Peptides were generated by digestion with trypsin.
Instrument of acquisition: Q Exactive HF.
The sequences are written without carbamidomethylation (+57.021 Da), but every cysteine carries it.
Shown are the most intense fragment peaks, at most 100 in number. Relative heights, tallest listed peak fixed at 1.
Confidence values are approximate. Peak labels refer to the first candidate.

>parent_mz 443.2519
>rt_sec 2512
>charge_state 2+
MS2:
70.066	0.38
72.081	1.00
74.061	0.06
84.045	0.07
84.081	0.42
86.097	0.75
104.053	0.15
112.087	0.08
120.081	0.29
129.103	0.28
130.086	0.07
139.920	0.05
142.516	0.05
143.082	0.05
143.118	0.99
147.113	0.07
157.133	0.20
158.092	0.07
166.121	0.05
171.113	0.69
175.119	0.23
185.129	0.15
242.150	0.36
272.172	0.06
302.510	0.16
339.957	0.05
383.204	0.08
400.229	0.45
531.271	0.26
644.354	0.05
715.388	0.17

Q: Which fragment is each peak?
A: 175.119 is y1 +R; 400.229 is y4 +PAG; 531.271 is y5 +M; 644.354 is y6 +L; 715.388 is y7 +A; 171.113 is b2 +AV; 242.150 is b3 +A; 158.092 is y1-17; 383.204 is y4-17; 143.118 is a2; 157.133 is AL-28 internal; 185.129 is AL internal; 70.066 is P immonium; 72.081 is V immonium; 86.097 is L/I immonium; 104.053 is M immonium; 112.087 is R-17 immonium

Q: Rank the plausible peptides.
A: AVALMPAGR (confident)

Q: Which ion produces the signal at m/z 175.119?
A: The peak at m/z 175.119 is assigned to y1, which represents the last residue (R), charge 1+.

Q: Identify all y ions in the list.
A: y1, y4, y5, y6 and y7.

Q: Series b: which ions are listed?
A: b2 and b3.

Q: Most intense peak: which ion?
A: At m/z 72.081 the ion is V immonium, which denotes the immonium ion of valine.